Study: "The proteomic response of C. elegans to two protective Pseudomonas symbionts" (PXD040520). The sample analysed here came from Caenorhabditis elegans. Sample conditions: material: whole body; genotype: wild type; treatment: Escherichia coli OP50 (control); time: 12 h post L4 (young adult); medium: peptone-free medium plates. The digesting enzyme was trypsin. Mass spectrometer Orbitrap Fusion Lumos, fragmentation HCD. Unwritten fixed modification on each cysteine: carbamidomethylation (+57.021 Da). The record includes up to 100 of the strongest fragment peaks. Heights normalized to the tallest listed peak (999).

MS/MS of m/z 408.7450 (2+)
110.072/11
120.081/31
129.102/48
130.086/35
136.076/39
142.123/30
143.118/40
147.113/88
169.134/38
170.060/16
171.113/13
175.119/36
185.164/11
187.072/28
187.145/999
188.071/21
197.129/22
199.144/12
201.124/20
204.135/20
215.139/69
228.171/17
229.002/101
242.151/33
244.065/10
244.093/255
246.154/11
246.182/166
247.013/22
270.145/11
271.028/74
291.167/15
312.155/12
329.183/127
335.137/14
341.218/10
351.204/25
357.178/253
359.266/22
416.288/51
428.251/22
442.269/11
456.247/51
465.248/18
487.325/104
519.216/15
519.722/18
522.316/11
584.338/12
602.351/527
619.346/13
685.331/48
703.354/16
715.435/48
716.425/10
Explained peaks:
147.11  y1 +K
246.18  y2 +V
359.27  y3 +L
416.29  y4 +G
487.33  y5 +A
602.35  y6 +D
715.44  y7 +I
215.14  b2 +TI
129.10  y1-H2O
130.09  y1-NH3
228.17  y2-H2O
584.34  y6-H2O
197.13  b2-H2O
312.16  b3-H2O
187.15  a2
143.12  GL-CO internal
171.11  GL internal
187.07  DA internal
242.15  AGL internal
244.09  DAG internal
341.22  AGLV internal
357.18  IDAG internal
Proposed peptide: TIDAGLVK, confident
PTMs: none; Molecular formula: C36H65N9O12; Calculated mass: 815.4753 Da; Precursor error: +0.2 ppm; Share of listed intensity explained: 75%; Bonds covered: 7 of 7; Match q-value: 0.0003; Order taken from the database: none